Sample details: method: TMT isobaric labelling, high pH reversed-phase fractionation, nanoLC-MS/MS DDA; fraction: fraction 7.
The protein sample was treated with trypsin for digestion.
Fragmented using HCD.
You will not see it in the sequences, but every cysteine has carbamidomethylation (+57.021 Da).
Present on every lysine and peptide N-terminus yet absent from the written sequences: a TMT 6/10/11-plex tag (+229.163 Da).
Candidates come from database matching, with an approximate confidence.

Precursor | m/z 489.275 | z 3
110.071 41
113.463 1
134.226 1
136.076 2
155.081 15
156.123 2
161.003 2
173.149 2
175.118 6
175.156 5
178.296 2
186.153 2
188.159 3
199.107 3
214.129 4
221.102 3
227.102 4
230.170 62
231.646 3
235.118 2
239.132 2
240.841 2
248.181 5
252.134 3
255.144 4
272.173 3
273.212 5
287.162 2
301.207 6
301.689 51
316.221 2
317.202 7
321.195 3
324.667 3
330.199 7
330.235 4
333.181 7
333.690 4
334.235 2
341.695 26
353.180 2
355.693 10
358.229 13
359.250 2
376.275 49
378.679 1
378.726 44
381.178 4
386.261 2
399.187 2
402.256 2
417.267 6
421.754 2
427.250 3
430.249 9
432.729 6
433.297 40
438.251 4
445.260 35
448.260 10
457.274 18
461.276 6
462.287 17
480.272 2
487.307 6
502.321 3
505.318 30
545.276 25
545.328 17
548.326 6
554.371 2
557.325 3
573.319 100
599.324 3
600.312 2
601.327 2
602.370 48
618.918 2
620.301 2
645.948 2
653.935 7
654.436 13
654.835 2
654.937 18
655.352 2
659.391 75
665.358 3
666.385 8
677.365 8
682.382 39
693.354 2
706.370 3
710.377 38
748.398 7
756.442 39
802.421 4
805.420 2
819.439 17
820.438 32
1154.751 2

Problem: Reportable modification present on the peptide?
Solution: No modification to report.

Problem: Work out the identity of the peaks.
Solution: y1 376.28, y2 505.32, y3 602.37, y3²⁺ 301.69, y4 659.39, y4²⁺ 330.20, y5 756.44, y5²⁺ 378.73, b1 317.20, b2 445.26, b3 573.32, b4 710.38, b4²⁺ 355.69, b6²⁺ 432.73, y1-NH3 359.25, y2-H2O 487.31, y4-H2O²⁺ 321.20, y6-H2O²⁺ 438.25, b2-H2O 427.25, b4-NH3 693.35, a2 417.27, a3 545.33, a4 682.38, int. PG 155.08, int. PE-CO 199.11, int. PE 227.10, int. HP 235.12, int. PGP 252.13, int. PGPE 381.18, imm H 110.07, whole tag 230.17

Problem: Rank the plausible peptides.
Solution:
1) SQQHPGPEK | 99%